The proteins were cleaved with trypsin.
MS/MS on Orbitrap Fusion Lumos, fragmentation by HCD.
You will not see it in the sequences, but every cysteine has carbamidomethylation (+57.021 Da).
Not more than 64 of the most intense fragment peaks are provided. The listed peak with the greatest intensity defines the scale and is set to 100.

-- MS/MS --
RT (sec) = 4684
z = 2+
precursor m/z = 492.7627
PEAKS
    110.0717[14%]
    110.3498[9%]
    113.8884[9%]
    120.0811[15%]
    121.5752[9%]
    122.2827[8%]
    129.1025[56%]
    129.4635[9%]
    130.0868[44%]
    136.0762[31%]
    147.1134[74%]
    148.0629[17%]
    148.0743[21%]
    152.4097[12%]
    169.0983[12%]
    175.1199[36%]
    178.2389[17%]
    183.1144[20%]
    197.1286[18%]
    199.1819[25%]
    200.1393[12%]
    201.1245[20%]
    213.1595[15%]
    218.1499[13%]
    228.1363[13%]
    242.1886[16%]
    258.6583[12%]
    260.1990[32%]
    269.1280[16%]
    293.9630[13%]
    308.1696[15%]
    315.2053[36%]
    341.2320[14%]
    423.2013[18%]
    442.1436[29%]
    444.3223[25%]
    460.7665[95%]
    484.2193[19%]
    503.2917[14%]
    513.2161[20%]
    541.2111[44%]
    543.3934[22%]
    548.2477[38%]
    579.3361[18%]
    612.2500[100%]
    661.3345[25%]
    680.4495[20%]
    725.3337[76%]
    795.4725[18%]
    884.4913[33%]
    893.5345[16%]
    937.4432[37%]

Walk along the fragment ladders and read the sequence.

The precursor ion (m/z 492.7627, charge 2+) has a neutral mass of 983.511 Da.

y series from the C-terminal end, starting value H2O + H+ (19.018):
y1 147.1134: +128.0956 = K
y2 260.1990: +113.0856 = L/I
y4 444.3223: +184.1233 = tentatively A + L/I, order unknown
y5 543.3934: +99.0711 = V
y6 680.4495: +137.0561 = H
y7 795.4725: +115.0230 = D
Step from the last y ion to MH+: 189.05 = M(+15.99) with the terminal +42.01

Reading the b ions from the N-terminus, with a proton (1.007) as the start:
b 442.1436: +441.1363 = a gap that this step does not resolve
b 541.2111: +99.0675 = V
b 612.2500: +71.0389 = A
b 725.3337: +113.0837 = L/I
Step from the last b ion to MH+ less water: 241.17 = tentatively K + L/I, order unknown

The peptide matched here is (+42.01)-M(+15.99)DHVALLK; its mass is calculated as 983.511 Da. The ladders do not distinguish L from I.

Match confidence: high
Peak labels:
m/z 612.2500: b5
m/z 460.7665: parent-64^2
m/z 725.3337: b6
m/z 147.1134: y1
m/z 129.1025: y1-18
m/z 541.2111: b4
m/z 130.0868: y1-17
m/z 548.2477: b5-64
m/z 260.1990: y2
m/z 442.1436: b3
m/z 444.3223: y4
m/z 661.3345: b6-64
m/z 543.3934: y5
m/z 680.4495: y6
m/z 513.2161: a4
m/z 423.2013: int(DHVA)
m/z 795.4725: y7
m/z 242.1886: y2-18
m/z 110.0717: imm. H